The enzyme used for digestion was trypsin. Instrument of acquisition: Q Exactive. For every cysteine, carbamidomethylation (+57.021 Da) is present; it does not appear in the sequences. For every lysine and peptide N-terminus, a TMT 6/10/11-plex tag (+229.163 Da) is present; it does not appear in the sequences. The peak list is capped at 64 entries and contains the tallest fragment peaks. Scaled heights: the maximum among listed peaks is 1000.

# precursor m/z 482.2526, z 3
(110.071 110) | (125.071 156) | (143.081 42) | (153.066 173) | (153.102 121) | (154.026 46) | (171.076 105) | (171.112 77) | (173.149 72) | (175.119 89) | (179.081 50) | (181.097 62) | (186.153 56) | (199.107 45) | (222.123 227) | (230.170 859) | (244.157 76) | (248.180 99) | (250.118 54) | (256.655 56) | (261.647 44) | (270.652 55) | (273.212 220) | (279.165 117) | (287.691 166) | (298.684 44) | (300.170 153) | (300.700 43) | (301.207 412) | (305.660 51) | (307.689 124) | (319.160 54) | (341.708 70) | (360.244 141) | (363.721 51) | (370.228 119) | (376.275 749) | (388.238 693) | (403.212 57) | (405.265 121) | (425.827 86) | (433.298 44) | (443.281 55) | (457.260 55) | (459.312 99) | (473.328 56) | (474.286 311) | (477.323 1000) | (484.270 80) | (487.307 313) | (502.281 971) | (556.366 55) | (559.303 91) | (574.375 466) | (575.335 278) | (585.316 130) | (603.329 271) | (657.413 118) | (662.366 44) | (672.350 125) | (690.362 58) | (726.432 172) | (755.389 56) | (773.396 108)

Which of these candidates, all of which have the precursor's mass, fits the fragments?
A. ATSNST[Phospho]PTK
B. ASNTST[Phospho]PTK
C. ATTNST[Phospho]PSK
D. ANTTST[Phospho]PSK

ASNTST[Phospho]PTK, option B. How many b and y ions match? 8 for A, 10 for B, 2 for C and 2 for D.

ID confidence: confident
Marked peaks:
171.11 → PT-CO internal
181.10 → PT-H2O internal
199.11 → PT internal
230.17 → cleaved tag
273.21 → a1
287.69 → y3 2+
301.21 → b1
360.24 → a2
370.23 → b2-H2O
376.28 → y1
388.24 → b2
459.31 → y2-H2O
474.29 → a3
477.32 → y2
484.27 → b3-H2O
502.28 → b3
556.37 → y3-H2O
574.38 → y3
575.34 → a4
585.32 → b4-H2O
603.33 → b4
657.41 → y4-H3PO4
662.37 → a5
672.35 → b5-H2O
690.36 → b5
755.39 → y4
773.40 → b6-H3PO4